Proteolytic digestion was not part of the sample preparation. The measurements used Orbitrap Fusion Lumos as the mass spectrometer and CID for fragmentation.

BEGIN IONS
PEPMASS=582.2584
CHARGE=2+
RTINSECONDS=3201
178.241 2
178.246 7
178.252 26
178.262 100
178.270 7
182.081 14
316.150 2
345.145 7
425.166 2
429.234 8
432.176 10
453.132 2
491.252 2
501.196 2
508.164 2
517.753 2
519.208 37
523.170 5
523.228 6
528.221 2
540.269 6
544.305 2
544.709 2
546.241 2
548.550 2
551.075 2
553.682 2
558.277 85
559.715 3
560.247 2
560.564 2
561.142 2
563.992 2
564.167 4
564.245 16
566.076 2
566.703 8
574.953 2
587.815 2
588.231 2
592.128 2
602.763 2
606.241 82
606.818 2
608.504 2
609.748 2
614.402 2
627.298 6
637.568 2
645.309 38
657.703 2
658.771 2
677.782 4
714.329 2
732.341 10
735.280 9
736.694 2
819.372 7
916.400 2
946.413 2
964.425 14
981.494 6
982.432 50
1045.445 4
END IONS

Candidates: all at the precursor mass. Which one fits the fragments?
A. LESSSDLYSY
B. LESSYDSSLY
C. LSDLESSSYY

Option C. b and y ions matched to peaks: 4 for A, 2 for B and 13 for C.

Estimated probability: 99%
Peaks accounted for: 182.081 y(1); 316.150 b(3); 345.145 y(2); 425.166 internal SSSY; 429.234 b(4); 432.176 y(3); 501.196 y(4)-H2O; 519.208 y(4); 540.269 b(5)-H2O; 558.277 b(5); 588.231 y(5)-H2O; 606.241 y(5); 627.298 b(6)-H2O; 645.309 b(6); 714.329 b(7)-H2O; 732.341 b(7); 735.280 y(6); 819.372 b(8); 964.425 b(9)-H2O; 982.432 b(9)